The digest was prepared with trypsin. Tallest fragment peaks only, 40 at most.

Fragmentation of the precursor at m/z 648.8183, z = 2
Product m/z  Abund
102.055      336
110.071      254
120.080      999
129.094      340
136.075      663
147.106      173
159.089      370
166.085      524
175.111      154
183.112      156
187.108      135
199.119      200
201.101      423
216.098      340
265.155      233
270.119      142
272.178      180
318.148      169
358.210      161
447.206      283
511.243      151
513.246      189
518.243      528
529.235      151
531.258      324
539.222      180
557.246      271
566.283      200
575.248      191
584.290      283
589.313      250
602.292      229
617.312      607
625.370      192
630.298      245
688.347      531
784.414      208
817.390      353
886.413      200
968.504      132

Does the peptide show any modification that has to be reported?
Yes, as follows: oxidation on M3.

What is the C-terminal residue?
It is phenylalanine (F).

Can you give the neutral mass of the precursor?
With 1.00728 as the proton mass, (m/z − 1.00728) × 2 = 1295.622 Da.

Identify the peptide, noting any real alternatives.
1. WIM(+15.99)AVAESQVF: 0.85
2. W(+15.99)IMAVAESQVF: 0.10
The site of the modification is ambiguous.

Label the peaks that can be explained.
102.06: E immonium; 120.08: F immonium; 159.09: W immonium; 166.09: y1; 216.10: internal-SQ; 265.16: y2; 272.18: a2; 318.15: internal-M(+15.99)AV; 447.21: b3; 518.24: b4; 589.31: a5; 617.31: b5; 688.35: b6; 817.39: b7; 886.41: b8-H2O

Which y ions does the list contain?
y1 and y2.

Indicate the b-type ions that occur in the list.
b3, b4, b5, b6 and b7.

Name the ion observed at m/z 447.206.
The peak at m/z 447.206 is b3: the first 3 residues (WIM), charge 1+.